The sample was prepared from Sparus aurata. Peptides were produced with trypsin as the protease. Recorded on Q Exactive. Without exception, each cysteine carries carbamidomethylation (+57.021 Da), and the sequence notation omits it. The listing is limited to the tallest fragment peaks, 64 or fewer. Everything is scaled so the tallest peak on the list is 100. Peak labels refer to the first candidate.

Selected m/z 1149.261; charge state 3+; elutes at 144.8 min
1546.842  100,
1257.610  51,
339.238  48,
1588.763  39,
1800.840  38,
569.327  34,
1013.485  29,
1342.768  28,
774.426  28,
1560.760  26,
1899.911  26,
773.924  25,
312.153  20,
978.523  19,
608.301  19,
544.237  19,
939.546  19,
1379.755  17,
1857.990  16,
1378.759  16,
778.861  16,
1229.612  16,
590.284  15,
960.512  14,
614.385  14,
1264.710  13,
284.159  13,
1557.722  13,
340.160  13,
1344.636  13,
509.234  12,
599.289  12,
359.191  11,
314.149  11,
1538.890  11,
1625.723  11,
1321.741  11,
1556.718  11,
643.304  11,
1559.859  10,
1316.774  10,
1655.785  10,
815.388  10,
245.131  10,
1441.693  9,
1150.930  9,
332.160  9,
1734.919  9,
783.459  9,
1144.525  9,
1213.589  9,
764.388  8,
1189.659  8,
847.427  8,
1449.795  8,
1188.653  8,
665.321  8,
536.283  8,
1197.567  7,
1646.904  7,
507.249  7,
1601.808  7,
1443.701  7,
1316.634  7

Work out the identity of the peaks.
y16 1546.84, b11 1257.61, int(PLK) 339.24, b14 1588.76, b16 1800.84, y5 569.33, y16²⁺ M+1 774.43, a14 1560.76, b17 1899.91, y16²⁺ 773.92, int(PDV) 312.15, int(PSFPD) 544.24, y9 939.55, y14 M+1 1379.76, y19 1857.99, y14 1378.76, a11 1229.61, y12 1264.71, int(PAGGPE) 509.23, y3 359.19, int(PSF-H2O) 314.15, y13 1321.74, int(PSFPDV) 643.30, b7 815.39, b2 245.13, b13 1441.69, int(PSF) 332.16, y7 783.46, b10 1144.53, y15 1449.80

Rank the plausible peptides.
MLPAMDRPMTLPSFPDVPAGGPEVGVTLPLKPD (prob. 0.98)